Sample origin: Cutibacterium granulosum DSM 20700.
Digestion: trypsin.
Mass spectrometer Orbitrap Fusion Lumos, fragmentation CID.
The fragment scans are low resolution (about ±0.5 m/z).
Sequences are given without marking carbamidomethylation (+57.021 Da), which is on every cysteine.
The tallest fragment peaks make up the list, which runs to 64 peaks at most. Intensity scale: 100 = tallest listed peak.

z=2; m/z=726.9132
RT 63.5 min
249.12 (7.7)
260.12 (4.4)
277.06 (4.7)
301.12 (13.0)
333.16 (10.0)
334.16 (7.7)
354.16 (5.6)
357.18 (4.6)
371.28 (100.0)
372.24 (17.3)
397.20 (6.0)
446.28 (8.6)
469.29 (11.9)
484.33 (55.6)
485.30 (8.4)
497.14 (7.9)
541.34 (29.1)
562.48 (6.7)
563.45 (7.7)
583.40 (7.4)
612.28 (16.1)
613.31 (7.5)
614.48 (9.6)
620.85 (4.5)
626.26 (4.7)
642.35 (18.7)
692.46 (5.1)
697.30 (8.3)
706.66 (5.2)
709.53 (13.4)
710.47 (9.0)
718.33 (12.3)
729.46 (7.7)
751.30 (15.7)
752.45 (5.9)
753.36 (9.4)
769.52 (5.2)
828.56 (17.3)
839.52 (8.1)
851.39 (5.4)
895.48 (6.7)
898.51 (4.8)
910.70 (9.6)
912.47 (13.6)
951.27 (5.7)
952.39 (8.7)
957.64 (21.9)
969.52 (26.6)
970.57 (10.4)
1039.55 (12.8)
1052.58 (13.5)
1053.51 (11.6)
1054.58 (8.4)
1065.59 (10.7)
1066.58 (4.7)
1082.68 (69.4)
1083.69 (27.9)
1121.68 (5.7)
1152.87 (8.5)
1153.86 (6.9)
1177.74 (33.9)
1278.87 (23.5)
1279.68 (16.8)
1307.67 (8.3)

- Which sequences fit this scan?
  1) NSVLEALNAGLPVR, secure

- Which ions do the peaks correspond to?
  371.28 y3, 484.33 y4, 541.34 y5, 612.28 y6, 839.52 y8, 1039.55 y10, 301.12 b3, 912.47 b9, 969.52 b10, 1082.68 b11, 354.16 y3-17, 397.20 b4-17, 895.48 b9-17, 952.39 b10-17, 1065.59 b11-17, 372.24 y3 13C, 485.30 y4 13C, 613.31 y6 13C, 970.57 b10 13C, 1066.58 b11-17 13C, 1083.69 b11 13C

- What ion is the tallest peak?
  Ion: y3. m/z: 371.28. Corresponds to the last 3 residues (PVR), charge 1+.

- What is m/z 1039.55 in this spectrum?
  At m/z 1039.55 the ion is y10, which denotes the last 10 residues (EALNAGLPVR), charge 1+.

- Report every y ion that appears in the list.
  y3, y4, y5, y6, y8 and y10.

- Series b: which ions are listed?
  b3, b9, b10 and b11.